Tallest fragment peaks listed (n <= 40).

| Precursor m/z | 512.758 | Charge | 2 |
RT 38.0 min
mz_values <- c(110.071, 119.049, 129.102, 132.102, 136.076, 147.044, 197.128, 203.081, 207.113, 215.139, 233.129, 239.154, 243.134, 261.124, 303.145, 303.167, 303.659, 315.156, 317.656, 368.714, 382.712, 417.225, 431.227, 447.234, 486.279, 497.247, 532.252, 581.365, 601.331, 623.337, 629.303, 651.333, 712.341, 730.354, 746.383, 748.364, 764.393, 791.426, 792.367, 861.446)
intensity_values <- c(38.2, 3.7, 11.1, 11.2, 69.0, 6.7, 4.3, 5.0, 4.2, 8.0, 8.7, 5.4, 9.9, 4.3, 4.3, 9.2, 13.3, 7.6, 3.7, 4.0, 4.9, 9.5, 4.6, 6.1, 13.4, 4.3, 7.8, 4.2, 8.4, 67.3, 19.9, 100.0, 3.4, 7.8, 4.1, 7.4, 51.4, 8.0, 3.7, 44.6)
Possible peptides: {"YPYRPDTI": "99%"}
Modified residues: none
Molecular formula: C48H69N11O14
Explained intensity: 43%
Bond coverage: 5 of 7
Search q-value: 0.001
Organism: Homo sapiens
Order taken from the database: R4-D6
What each peak is: 132.102 y1, 136.076 imm(Y), 215.139 y2-H2O, 233.129 a2, 261.124 b2, 417.225 int PYR, 431.227 y7++, 532.252 int YRPD, 601.331 y5, 629.303 int PYRPD, 730.354 int PYRPDT, 746.383 y6-H2O, 764.393 y6, 792.367 b6, 861.446 y7

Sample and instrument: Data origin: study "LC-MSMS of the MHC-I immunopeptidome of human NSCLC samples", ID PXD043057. Sample species: Homo sapiens. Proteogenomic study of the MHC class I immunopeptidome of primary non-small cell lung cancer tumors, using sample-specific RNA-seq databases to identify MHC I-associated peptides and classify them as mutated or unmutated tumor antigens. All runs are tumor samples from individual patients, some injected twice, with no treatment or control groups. Sample details: material: lung tumor tissue; clinical group: non-small cell lung carcinoma; extract: MHC class I immunoprecipitation (W6/32), eluted peptides. Which protease was used? None; the peptides were measured undigested. Recorded on orbitrap.